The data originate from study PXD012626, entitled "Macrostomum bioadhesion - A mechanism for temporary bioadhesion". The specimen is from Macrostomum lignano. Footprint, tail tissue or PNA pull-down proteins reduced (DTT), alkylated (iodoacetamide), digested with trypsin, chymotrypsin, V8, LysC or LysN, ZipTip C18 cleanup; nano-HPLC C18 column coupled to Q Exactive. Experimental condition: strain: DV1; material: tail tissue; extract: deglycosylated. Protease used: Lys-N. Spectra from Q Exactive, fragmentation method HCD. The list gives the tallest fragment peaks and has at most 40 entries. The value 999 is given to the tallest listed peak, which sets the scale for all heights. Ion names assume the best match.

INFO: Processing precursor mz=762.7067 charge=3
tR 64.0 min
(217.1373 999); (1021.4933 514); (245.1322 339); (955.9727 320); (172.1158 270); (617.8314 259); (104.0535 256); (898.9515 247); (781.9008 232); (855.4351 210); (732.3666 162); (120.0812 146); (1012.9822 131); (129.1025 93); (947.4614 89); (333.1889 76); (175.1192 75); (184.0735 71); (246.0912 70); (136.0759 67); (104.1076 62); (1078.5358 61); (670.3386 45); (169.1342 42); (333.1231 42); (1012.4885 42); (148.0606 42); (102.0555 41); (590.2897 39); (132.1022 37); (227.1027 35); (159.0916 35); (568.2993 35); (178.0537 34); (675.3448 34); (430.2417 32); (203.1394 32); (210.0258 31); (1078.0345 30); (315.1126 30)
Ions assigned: a_2+ at 217.14, y_18++ at 1021.49, b_2+ at 245.13, y_17++ at 955.97, y_11++ at 617.83, M immonium at 104.05, y_16++ at 898.95, y_14++ at 781.90, y_15++ at 855.44, y_13++ at 732.37, F immonium at 120.08, b_18++ at 1012.98, y_17-NH3++ at 947.46, y_3+ at 333.19, y_1+ at 175.12, internal-MN at 246.09, y_19++ 13C at 1078.54, internal-MNS at 333.12, y_18-H2O++ at 1012.49, E immonium at 102.06, y_6+ at 590.29, y_10++ at 568.30, y_12++ at 675.34, y_8++ at 430.24, y_19++ at 1078.03, internal-MNS-H2O at 315.11
Peptide call: MIMNSFVNDVFERIAGEASR (high, 99%)
Mods: none; Elemental formula: C98H156N28O31S2; Calculated monoisotopic mass: 2285.0933 Da; Explained intensity: 83%; Cleavages seen: 15 of 19; Measured neutral mass: 2285.098 Da; Peptide ends: one end was not made by the enzyme; Residues the ladder does not order: F11-E12, R13-I14, A15-E17